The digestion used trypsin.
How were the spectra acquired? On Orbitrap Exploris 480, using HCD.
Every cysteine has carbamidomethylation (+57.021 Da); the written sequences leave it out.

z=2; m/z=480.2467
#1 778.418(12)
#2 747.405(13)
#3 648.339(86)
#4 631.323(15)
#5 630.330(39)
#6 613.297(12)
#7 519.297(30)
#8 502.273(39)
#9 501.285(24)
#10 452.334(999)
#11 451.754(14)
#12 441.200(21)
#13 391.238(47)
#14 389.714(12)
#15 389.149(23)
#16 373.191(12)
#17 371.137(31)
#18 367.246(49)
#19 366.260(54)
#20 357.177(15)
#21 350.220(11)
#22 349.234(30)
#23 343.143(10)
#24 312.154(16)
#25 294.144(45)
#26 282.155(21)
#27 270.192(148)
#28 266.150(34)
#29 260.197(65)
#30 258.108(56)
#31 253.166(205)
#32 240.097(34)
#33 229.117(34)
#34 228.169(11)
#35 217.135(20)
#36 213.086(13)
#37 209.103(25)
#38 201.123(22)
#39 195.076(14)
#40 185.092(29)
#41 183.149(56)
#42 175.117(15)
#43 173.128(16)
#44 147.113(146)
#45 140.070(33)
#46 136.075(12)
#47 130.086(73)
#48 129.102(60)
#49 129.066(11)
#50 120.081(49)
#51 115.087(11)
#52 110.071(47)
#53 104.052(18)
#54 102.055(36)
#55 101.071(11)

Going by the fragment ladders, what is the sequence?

Precursor m/z 480.2467, charge 2+, neutral mass 958.479 Da.

y series, read from the C-terminus, beginning at water plus a proton (19.018):
y1 147.113: +128.095 = K
y2 260.197: +113.084 = L/I
y3 391.238: +131.041 = M
y4 519.297: +128.059 = Q
y5 648.339: +129.042 = E
y6 747.405: +99.066 = V
Going from the last y ion to the whole peptide (MH+): 212.08 = possibly D + P (order not shown)

b-ion ladder, read starting at the N-terminus, from a single proton (1.007):
b2 213.086: +212.079 = possibly D + P (order not shown)
b3 312.154: +99.068 = V
b4 441.200: +129.046 = E

Result: <gap 212.079>VEQMLK, incomplete where a mass is shown. Leu and Ile weigh the same, so both are written L.

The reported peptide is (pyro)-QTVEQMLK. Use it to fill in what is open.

- (pyro)-QT: calculated 212.080, observed 212.079
The peptide's calculated mass is 958.479 Da.

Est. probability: 0.99
Fragment assignments: 147.11 is y1, 260.20 is y2, 391.24 is y3, 519.30 is y4, 648.34 is y5, 747.41 is y6, 213.09 is b2, 312.15 is b3, 441.20 is b4, 129.10 is y1-H2O, 130.09 is y1-NH3, 501.29 is y4-H2O, 502.27 is y4-NH3, 630.33 is y5-H2O, 195.08 is b2-H2O, 294.14 is b3-H2O, 185.09 is a2, 357.18 is internal-VEQ, 371.14 is internal-EQM-H2O, 373.19 is internal-QML, 389.15 is internal-EQM, 101.07 is imm(Q), 102.06 is imm(E), 104.05 is imm(M)